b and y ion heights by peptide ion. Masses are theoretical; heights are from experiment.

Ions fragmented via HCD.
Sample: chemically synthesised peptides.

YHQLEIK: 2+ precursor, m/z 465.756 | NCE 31
147.1128 74 y1
260.1969 60 y2
301.1295 96 b2
384.2242 100 y6^2
389.2395 8 y3
429.1881 36 b3
502.3235 20 y4
542.2722 15 b4
630.3821 49 y5
671.3148 34 b5
767.4410 15 y6
784.3988 5 b6

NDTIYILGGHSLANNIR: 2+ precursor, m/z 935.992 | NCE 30
175.1190 8 y1
230.0771 27 b2
288.2030 2 y2
331.1248 34 b3
402.2459 3 y3
444.2089 26 b4
462.7541 2 y8^2
516.2889 5 y4
519.7756 4 y10^2
576.3176 11 y11^2
587.3260 12 y5
607.2722 29 b5
632.8597 8 y12^2
700.4100 9 y6
714.3913 12 y13^2
720.3563 9 b6
770.9333 5 y14^2
787.4421 21 y7
821.4572 4 y15^2
833.4404 1 b7
924.5010 17 y8
981.5225 23 y9
1038.5439 100 y10
1084.5422 2 b10
1151.6279 75 y11
1171.5742 1 b11
1264.7120 30 y12
1355.6954 2 b13
1427.7754 30 y13
1540.8595 3 y14

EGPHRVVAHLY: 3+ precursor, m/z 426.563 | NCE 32
182.0812 100 y1
187.0713 7 b2
295.1652 41 y2
338.6799 7 b6^2
351.2027 15 y6^2
388.2141 9 b7^2
423.7327 13 b8^2
429.2532 11 y7^2
432.2242 11 y3
492.2621 22 b9^2
497.7827 24 y8^2
503.2613 11 y4
546.3091 11 y9^2
548.8041 17 b10^2
574.8198 9 y10^2
577.2841 4 b5
602.3297 4 y5
701.3981 9 y6
775.4210 13 b7
846.4581 65 b8
983.5170 4 b9

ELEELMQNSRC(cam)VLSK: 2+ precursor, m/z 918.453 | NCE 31
147.1128 36 y1
234.1448 100 y2
243.1339 39 b2
347.2289 54 y3
372.1765 45 b3
446.2973 7 y4
501.2191 46 b4
546.2849 5 y9^2
606.3279 11 y5
611.8052 12 y10^2
614.3032 32 b5
615.7928 5 b10^2
668.3472 30 y11^2
695.8081 27 b11^2
732.8685 34 y12^2
745.3437 25 b6
762.4291 11 y6
797.3898 39 y13^2
801.8843 2 b13^2
845.4004 7 b14^2
849.4611 23 y7
853.9318 20 y14^2
873.4022 7 b7
963.5040 48 y8
987.4452 2 b8
1091.5626 62 y9
1222.6031 77 y10
1230.5784 12 b10
1335.6871 30 y11
1390.6090 11 b11
1464.7297 20 y12
1489.6774 29 b12
1593.7723 12 y13
1602.7615 45 b13
1689.7935 16 b14